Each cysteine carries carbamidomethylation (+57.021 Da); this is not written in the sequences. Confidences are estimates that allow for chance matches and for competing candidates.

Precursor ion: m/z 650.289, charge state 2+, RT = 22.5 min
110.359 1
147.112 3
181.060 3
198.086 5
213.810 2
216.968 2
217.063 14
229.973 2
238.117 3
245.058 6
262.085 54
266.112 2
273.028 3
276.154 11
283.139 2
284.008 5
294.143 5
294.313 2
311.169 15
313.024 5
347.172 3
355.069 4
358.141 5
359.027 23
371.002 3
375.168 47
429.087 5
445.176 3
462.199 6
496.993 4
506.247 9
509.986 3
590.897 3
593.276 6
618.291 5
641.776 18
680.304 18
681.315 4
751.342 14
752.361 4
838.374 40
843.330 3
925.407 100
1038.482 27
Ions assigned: y1 at 147.112 | y2 at 276.154 | y4 at 506.247 | y5 at 593.276 | y6 at 680.304 | y7 at 751.342 | y8 at 838.374 | y9 at 925.407 | y10 at 1038.482 | b2 at 262.085 | b3 at 375.168 | b4 at 462.199 | b2-CH4SO at 198.086 | b2-NH3 at 245.058 | b3-CH4SO at 311.169 | b3-NH3 at 358.141 | b4-NH3 at 445.176 | a3 at 347.172 | precursor-CH4SO 2+ at 618.291 | precursor-NH3 2+ at 641.776
Interpretation: M[+15.9949]NLSSASSTEEK
Chance of being right: 99%
Molecular formula: C50H86N14O24S
Explained intensity: 78%
Bond coverage: 9 of 11
Protein: Nucleoplasmin-2 (NPM2, Q86SE8)
Protein positions: 1-12
Protein's organism: Homo sapiens
Observed mass: 1298.563 Da
Order not shown by the fragments: M1-N2, T9-E10

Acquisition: The sample was obtained from Homo sapiens. enzyme=trypsin. Fragmentation by HCD.